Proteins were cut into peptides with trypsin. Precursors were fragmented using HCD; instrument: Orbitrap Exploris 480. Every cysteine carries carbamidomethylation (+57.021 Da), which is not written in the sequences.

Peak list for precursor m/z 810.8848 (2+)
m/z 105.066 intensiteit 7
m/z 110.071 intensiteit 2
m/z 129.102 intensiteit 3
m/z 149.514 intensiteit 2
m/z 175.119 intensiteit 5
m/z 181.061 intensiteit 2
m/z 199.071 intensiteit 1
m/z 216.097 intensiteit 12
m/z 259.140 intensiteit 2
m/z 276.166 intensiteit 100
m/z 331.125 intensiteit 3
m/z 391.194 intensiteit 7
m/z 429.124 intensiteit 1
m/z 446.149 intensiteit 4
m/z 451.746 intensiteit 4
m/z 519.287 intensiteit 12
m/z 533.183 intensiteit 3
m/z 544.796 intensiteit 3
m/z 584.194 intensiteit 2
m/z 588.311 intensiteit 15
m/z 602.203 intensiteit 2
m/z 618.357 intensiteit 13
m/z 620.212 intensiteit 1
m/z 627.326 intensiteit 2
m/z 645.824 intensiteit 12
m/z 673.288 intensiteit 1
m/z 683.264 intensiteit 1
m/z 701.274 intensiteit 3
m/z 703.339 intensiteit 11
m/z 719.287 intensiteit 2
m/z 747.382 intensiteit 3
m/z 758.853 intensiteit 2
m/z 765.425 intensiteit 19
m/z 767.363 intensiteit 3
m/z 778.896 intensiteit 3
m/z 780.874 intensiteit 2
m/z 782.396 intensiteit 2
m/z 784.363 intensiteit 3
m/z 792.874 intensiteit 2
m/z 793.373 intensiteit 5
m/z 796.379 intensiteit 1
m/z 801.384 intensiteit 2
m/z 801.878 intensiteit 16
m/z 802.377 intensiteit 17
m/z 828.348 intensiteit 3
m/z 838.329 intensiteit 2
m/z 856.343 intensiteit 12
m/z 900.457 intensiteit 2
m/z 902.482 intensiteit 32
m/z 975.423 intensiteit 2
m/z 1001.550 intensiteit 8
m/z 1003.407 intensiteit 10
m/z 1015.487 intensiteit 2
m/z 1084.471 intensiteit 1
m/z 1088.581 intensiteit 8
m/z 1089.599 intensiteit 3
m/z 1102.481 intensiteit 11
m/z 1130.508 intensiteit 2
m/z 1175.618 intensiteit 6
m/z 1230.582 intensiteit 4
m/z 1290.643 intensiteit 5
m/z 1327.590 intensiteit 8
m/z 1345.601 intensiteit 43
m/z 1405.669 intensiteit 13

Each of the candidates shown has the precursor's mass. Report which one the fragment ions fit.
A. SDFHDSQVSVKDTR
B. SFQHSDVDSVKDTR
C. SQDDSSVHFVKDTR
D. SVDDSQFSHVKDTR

C

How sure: 0.99
Annotated peaks:
110.07	imm. H
175.12	y1
199.07	b2-17
216.10	b2
259.14	y2-17
276.17	y2
331.13	b3
391.19	y3
429.12	b4-17
446.15	b4
451.75	y7^2
519.29	y4
533.18	b5
544.80	y9^2
588.31	y10^2
602.20	b6-18
618.36	y5
620.21	b6
645.82	y11^2
701.27	b7-18
703.34	y12^2
719.29	b7
758.85	y13-17^2
765.43	y6
767.36	y13^2
801.88	precursor-18^2
802.38	precursor-17^2
828.35	a8
838.33	b8-18
856.34	b8
902.48	y7
1001.55	y8
1003.41	b9
1084.47	b10-18
1088.58	y9
1102.48	b10
1175.62	y10
1230.58	b11
1290.64	y11
1327.59	b12-18
1345.60	b12
1405.67	y12